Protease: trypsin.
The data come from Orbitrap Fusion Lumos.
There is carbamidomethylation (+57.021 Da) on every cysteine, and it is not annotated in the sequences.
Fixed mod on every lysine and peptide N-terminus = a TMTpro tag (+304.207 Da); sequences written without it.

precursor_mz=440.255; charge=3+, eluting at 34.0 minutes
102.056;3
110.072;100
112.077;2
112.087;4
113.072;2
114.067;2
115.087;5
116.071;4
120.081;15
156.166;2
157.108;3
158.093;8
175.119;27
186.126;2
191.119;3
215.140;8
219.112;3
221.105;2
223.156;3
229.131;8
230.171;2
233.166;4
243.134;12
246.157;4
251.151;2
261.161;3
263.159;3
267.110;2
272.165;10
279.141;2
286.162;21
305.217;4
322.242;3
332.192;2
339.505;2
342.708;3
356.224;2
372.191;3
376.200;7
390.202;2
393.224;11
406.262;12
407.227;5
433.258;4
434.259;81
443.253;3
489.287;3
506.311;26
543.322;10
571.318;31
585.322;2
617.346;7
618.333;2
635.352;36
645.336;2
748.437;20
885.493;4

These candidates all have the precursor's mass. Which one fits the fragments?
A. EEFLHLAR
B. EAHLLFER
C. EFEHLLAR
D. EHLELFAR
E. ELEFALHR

D, that is, EHLELFAR.

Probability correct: 0.99
Fragment ions: Imm-E = 102.06, Imm-H = 110.07, Imm-R-17 = 112.09, Imm-F = 120.08, y1-18 = 157.11, y1-17 = 158.09, y1 = 175.12, internal FA-28 = 191.12, internal LE-28 = 215.14, internal FA = 219.11, internal HL-28 = 223.16, y2-17 = 229.13, internal LF-28 = 233.17, internal LE = 243.13, y2 = 246.16, internal HL = 251.15, internal LF = 261.16, b2^2+ = 286.16, intact tag = 305.22, b3^2+ = 342.71, internal ELF-18 = 372.19, y3-17 = 376.20, internal ELF = 390.20, y3 = 393.22, a1 = 406.26, b4^2+ = 407.23, b1 = 434.26, y7^2+ = 443.25, y4-17 = 489.29, y4 = 506.31, a2 = 543.32, b2 = 571.32, y5-18 = 617.35, y5-17 = 618.33, y5 = 635.35, y6 = 748.44, y7 = 885.49